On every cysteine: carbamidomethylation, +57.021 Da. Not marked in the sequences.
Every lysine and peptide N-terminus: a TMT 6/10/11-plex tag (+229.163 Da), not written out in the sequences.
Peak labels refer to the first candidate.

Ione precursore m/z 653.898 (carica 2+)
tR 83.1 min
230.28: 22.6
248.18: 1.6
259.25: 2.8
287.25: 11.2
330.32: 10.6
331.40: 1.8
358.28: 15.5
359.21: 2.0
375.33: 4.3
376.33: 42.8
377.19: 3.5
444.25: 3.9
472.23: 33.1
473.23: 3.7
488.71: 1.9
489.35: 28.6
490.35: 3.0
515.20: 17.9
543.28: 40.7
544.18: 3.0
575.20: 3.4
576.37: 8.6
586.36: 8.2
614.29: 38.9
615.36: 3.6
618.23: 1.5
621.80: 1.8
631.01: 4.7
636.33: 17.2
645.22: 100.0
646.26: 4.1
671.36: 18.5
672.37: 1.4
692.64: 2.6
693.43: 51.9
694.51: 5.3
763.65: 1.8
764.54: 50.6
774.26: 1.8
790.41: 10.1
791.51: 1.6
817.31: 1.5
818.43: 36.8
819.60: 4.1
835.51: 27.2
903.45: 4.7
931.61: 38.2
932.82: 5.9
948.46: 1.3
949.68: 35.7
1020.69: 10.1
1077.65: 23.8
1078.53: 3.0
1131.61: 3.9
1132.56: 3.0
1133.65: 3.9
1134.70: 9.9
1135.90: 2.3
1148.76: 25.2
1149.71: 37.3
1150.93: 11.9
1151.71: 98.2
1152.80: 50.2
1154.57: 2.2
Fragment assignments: y(1) (376.33); y(2) (489.35); y(3) (636.33); y(4) (693.43); y(5) (764.54); y(6) (835.51); y(7) (949.68); y(8) (1020.69); b(1) (287.25); b(3) (472.23); b(4) (543.28); b(5) (614.29); b(6) (671.36); b(7) (818.43); b(8) (931.61); a(1) (259.25); a(2) (330.32); a(3) (444.25); a(5) (586.36); a(7) (790.41); a(8) (903.45); b(2) or y(1)-H2O (358.28); precursor-H2O++ (645.22); y(1) 13C (377.19); b(3) 13C (473.23); y(2) 13C (490.35); b(4) 13C (544.18); b(5) 13C (615.36); b(6) 13C (672.37); y(4) 13C (694.51); b(7) 13C (819.60)
Possible peptides:
1) GANAAGFLK	99%
Modified residues: only the fixed ones; Molecular formula: C54[13C]8H101N13[15N]2O15; Explained intensity: 64%; Backbone bonds with an ion: 8 of 8; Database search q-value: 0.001; Precursor neutral mass: 1305.781 Da; Cleavage: one end was not made by the enzyme; Order not shown by the fragments: none

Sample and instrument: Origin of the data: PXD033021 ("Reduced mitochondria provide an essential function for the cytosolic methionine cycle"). Sample from Paratrimastix pyriformis. Sample details: material: cells; tmt channels: differential centrifugation subcellular fractions (LOPIT). Proteolysis was carried out with trypsin. Note that the data were acquired on Orbitrap Fusion with CID fragmentation. Fragment tolerance: 0.5 m/z.